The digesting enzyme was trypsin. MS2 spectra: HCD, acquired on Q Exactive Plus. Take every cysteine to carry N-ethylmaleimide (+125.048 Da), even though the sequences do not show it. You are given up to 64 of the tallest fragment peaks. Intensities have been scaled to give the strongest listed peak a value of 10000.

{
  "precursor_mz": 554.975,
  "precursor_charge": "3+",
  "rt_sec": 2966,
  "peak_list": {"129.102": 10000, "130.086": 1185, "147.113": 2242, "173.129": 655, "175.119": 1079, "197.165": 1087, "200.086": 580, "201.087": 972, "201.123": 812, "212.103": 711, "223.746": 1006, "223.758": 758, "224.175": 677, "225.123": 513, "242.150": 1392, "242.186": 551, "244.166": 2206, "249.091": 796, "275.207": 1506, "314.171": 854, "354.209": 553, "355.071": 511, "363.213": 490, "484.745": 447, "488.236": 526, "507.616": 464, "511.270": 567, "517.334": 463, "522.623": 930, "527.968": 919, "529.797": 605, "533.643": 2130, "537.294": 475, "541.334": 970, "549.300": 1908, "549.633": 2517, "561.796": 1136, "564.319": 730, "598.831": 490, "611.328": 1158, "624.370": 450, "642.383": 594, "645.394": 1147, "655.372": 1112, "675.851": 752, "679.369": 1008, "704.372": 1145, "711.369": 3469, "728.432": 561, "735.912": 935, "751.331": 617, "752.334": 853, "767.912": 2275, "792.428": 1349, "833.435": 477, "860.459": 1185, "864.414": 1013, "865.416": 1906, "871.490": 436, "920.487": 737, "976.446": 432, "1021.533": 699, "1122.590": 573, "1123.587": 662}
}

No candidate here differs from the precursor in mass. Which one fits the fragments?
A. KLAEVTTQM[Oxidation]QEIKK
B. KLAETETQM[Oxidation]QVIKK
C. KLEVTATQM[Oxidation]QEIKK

Best fit: A

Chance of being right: 0.99
Fragment annotation: 147.113 y1; 275.207 y2; 517.334 y4; 645.394 y5; 792.428 y6; 920.487 y7; 1021.533 y8; 511.270 y8(2+); 1122.590 y9; 561.796 y9(2+); 611.328 y10(2+); 675.851 y11(2+); 711.369 y12(2+); 767.912 y13(2+); 242.186 b2; 541.334 b5; 642.383 b6; 871.490 b8; 129.102 y1-H2O; 130.086 y1-NH3; 728.432 y6-CH4SO; 529.797 y9-CH4SO(2+); 679.369 y12-CH4SO(2+); 735.912 y13-CH4SO(2+); 224.175 b2-H2O; 624.370 b6-H2O; 363.213 b7-H2O(2+); 533.643 precursor-CH4SO(3+); 549.300 precursor-NH3(3+); 314.171 int. LAE; 549.633 precursor-NH3(3+) isotope; 1123.587 y9 isotope